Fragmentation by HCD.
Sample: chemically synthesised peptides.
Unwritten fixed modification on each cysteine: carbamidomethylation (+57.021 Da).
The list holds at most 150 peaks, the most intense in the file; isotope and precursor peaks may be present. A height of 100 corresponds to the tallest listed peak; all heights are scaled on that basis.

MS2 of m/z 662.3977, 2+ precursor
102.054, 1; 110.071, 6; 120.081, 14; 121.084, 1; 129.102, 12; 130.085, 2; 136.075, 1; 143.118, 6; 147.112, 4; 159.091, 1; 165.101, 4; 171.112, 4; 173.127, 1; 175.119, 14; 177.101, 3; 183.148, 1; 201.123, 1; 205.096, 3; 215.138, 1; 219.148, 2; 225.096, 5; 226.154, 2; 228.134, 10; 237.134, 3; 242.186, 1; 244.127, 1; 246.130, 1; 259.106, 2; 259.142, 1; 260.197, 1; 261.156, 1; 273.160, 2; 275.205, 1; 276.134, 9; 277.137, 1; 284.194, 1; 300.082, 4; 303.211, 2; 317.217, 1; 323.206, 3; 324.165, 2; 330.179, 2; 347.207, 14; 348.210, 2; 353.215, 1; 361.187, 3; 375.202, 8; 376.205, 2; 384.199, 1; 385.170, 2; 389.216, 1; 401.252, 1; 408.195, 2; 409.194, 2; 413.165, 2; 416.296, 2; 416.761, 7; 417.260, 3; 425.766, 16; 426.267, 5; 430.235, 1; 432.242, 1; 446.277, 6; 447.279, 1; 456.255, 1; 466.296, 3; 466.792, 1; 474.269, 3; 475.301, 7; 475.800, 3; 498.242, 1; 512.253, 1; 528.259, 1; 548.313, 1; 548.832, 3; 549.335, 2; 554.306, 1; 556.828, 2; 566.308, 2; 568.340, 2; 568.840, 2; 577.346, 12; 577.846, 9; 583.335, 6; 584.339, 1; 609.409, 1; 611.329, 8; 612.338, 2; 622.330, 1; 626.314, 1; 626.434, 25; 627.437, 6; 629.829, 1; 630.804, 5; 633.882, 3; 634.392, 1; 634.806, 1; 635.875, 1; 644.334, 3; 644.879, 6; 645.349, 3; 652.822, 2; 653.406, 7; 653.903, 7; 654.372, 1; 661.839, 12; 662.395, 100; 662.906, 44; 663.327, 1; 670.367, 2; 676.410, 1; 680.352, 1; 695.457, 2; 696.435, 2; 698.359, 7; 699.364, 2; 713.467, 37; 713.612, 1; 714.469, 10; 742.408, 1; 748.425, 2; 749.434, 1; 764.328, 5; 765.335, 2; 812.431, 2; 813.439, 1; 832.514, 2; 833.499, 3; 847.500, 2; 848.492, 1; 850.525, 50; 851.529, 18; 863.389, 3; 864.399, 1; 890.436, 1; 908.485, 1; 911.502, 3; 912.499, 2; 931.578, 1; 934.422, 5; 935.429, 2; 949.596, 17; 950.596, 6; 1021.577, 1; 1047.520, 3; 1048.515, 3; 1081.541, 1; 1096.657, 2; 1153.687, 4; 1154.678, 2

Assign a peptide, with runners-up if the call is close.
GLGFVHSPLLKR (confident)

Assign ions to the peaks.
m/z 110.071: imm. H
m/z 120.081: imm. F
m/z 121.084: imm. F isotope
m/z 143.118: a2
m/z 171.112: b2
m/z 175.119: y1
m/z 177.101: internal GF-CO
m/z 205.096: internal GF
m/z 225.096: internal HS
m/z 228.134: b3
m/z 237.134: internal VH
m/z 242.186: internal LK
m/z 303.211: y2
m/z 324.165: internal VHS
m/z 347.207: a4
m/z 348.210: a4 isotope
m/z 375.202: b4
m/z 376.205: b4 isotope
m/z 416.296: y3
m/z 416.761: y7-H2O++
m/z 417.260: y7-H2O++ isotope
m/z 425.766: y7++
m/z 426.267: y7++ isotope
m/z 446.277: a5
m/z 447.279: a5 isotope
m/z 456.255: b5-H2O
m/z 466.296: y8-H2O++
m/z 474.269: b5
m/z 475.301: y8++
m/z 475.800: y8++ isotope
m/z 548.832: y9++
m/z 549.335: y9++ isotope
m/z 568.340: y10-H2O++
m/z 568.840: y10-H2O++ isotope
m/z 577.346: y10++
m/z 577.846: y10++ isotope
m/z 583.335: a6
m/z 584.339: a6 isotope
m/z 609.409: y5-NH3
m/z 611.329: b6
m/z 612.338: b6 isotope
m/z 626.434: y5
m/z 627.437: y5 isotope
m/z 633.882: y11++
m/z 662.395: p++
m/z 670.367: a7
m/z 680.352: b7-H2O
m/z 695.457: y6-H2O
m/z 696.435: y6-NH3
m/z 698.359: b7
m/z 699.364: b7 isotope
m/z 713.467: y6
m/z 714.469: y6 isotope
m/z 832.514: y7-H2O
m/z 833.499: y7-NH3
m/z 850.525: y7
m/z 851.529: y7 isotope
m/z 931.578: y8-H2O
m/z 949.596: y8
m/z 950.596: y8 isotope
m/z 1021.577: b10
m/z 1096.657: y9
m/z 1153.687: y10

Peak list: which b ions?
b2, b3, b4, b5, b6, b7 and b10.

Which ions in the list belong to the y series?
y1, y2, y3, y5, y6, y7, y8, y9, y10 and y11.